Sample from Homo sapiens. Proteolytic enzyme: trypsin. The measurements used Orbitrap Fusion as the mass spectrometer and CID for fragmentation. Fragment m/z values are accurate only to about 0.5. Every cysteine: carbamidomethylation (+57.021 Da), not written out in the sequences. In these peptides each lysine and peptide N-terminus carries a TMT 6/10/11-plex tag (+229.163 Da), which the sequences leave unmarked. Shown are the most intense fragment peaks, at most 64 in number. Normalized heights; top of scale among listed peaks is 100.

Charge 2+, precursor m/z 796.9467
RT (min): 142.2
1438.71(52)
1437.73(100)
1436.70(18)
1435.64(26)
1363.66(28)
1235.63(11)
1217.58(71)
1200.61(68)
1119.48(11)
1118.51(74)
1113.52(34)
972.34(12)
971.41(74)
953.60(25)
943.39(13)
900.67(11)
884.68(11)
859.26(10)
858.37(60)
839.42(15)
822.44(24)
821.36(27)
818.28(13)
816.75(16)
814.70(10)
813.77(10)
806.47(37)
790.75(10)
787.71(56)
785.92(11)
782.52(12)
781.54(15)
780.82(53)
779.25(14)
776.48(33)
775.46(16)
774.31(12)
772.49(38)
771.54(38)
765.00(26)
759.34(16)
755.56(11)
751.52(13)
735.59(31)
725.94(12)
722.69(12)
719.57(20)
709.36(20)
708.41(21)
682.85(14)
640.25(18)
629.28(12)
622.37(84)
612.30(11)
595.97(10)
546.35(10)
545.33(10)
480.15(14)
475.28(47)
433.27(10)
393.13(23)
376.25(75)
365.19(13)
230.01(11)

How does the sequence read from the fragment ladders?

With a charge of 2+, the precursor at m/z 796.9467 amounts to 1591.879 Da as a neutral molecule.

y series (read from the C-terminus; start 19.018, water plus a proton):
y1 376.25: +357.23 = K(+229.16)
y2 475.28: +99.03 = V
y3 622.37: +147.09 = F
y4 735.59: +113.22 = L/I
y5 806.47: +70.88 = A
y6 953.60: +147.13 = F
y7 1113.52: +159.92 = C(+57.02)
y8 1200.61: +87.09 = S
Mass difference, last y ion to MH+: 392.28 = Y with the terminal +229.16

b ladder, starting at 1.007 for a proton, read from the N-terminus:
b1 393.13: +392.12 = Y with the terminal +229.16
b2 480.15: +87.02 = S
b3 640.25: +160.10 = C(+57.02)
b5 858.37: +218.12 = a gap (could be A + F, or A + M(+15.99), or M + S, in either order)
b6 971.41: +113.04 = L/I
b7 1118.51: +147.10 = F
b8 1217.58: +99.07 = V
From the final b ion to the whole peptide (MH+ minus water): 357.30 = K(+229.16)

matched_peptide = YSCFALFVK; calculated_mass = 1591.884 Da. The ladders do not distinguish L from I.

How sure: 0.99
Ion assignments:
376.25	y_1
475.28	y_2
622.37	y_3
735.59	y_4
806.47	y_5
953.60	y_6
1113.52	y_7
1200.61	y_8
393.13	b_1
480.15	b_2
640.25	b_3
858.37	b_5
971.41	b_6
1118.51	b_7
1217.58	b_8
365.19	a_1
612.30	a_3
759.34	a_4
787.71	parent-H2O^2
859.26	b_5 isotope
972.34	b_6 isotope
1119.48	b_7 isotope